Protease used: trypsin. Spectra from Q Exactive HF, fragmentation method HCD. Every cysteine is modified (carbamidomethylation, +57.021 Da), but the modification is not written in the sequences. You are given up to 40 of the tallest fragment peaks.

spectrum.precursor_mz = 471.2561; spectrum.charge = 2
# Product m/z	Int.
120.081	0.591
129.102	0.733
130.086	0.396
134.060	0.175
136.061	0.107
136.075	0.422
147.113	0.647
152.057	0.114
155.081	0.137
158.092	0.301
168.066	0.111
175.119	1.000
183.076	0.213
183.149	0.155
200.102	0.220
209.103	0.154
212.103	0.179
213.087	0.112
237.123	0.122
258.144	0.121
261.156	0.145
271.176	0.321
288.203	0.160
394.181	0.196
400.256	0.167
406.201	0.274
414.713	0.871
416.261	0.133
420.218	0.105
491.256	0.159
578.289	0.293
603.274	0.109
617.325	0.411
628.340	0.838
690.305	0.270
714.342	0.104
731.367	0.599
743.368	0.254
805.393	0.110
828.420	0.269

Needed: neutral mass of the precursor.
Applying (m/z − 1.00728) × 2 yields 940.498 Da.

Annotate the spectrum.
y(1)+ +K	147.113
y(6)+	617.325
y(7)+ +N	731.367
y(8)+ +P	828.420
y(8)++	414.713
y(1)-H2O+	129.102
y(1)-NH3+	130.086
y(7)-NH3+	714.342
y(8)-NH3++	406.201
a(2)+	183.149

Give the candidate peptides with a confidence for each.
IPNGEANVK (99%)

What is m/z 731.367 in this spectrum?
The identity of the m/z 731.367 peak is y(7)+: the last 7 residues (NGEANVK), charge 1+.

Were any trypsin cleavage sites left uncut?
Missed cleavages: none.